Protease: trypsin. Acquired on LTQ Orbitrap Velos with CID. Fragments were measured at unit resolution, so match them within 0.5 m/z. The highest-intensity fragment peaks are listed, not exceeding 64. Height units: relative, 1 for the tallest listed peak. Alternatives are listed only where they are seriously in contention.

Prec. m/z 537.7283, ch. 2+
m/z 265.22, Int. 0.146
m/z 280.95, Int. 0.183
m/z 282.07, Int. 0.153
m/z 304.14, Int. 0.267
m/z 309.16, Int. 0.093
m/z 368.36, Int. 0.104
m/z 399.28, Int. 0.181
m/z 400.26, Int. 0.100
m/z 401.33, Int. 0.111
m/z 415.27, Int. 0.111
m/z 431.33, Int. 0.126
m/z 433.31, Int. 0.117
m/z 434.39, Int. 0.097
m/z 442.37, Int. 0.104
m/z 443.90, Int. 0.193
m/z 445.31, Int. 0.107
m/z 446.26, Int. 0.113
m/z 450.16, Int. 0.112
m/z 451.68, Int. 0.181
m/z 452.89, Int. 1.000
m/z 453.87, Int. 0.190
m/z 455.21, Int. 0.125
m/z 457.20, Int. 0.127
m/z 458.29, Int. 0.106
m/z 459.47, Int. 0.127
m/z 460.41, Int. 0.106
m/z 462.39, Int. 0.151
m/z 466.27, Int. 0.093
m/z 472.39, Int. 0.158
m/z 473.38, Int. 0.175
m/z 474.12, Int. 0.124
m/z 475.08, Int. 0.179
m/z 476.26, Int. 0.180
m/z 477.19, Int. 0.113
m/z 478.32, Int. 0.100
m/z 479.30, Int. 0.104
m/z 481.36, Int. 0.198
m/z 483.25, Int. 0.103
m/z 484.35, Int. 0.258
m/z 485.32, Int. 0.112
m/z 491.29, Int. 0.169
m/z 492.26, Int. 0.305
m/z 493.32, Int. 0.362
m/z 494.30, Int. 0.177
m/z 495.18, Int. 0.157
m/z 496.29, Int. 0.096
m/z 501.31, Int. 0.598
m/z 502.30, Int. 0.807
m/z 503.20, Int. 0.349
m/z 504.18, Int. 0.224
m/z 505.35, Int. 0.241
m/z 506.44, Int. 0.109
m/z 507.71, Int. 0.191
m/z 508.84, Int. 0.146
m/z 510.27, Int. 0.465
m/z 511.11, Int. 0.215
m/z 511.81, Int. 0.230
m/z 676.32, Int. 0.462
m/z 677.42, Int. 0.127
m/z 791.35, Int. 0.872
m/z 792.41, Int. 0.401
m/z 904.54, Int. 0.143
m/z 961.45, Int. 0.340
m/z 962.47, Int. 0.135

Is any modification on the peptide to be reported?
Yes. Present: phosphorylation on Y5.

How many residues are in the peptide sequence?
Number of residues: 8.

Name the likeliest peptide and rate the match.
LGLDY(+79.97)EER
ID confidence: confident, 99%

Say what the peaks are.
304.14: y2, 399.28: b4, 415.27: y3-18, 433.31: y3, 452.89: y6^2, 481.36: y7^2, 676.32: y4, 677.42: y4 M+1, 791.35: y5, 792.41: y5 M+1, 904.54: y6, 961.45: y7, 962.47: y7 M+1

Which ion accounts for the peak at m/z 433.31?
The ion y3 gives the peak at m/z 433.31; it corresponds to the last 3 residues (EER), charge 1+.

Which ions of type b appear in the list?
b4.

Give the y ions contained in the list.
y2, y3, y4, y5, y6 and y7.

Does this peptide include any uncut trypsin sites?
There are none.